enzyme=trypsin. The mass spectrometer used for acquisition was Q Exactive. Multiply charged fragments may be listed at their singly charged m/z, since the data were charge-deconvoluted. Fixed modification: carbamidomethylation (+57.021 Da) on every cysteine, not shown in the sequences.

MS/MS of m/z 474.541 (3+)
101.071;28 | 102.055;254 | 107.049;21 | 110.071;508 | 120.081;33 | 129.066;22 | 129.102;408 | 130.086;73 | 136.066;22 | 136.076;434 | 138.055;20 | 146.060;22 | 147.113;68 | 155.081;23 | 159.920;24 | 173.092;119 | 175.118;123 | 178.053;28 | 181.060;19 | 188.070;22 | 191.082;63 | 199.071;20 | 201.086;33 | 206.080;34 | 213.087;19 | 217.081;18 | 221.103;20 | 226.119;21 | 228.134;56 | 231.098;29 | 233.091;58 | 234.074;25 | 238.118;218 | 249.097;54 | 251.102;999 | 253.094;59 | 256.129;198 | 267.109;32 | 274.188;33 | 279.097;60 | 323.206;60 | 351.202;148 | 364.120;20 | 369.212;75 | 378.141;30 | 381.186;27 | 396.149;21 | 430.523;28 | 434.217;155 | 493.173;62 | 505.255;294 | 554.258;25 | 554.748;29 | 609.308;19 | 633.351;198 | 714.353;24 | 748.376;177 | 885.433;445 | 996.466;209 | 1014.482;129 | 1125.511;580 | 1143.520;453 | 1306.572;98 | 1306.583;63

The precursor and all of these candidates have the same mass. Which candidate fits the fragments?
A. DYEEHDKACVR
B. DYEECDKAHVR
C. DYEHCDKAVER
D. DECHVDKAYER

Pick A, DYEEHDKACVR.

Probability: 0.99
Peak identities:
y_1 175.12
y_2 274.19
y_3 434.22
y_4 505.26
y_5 633.35
y_6 748.38
y_7 885.43
y_8 1014.48
y_9 1143.52
y_10 1306.58
b_2 279.10
y_8-H2O 996.47
y_9-H2O 1125.51
a_2 251.10
int EH-H2O 249.10
int HD 253.09
int EH 267.11
int EEH-H2O 378.14
int HDK 381.19
int EEH 396.15
immonium E 102.06
immonium H 110.07
immonium Y 136.08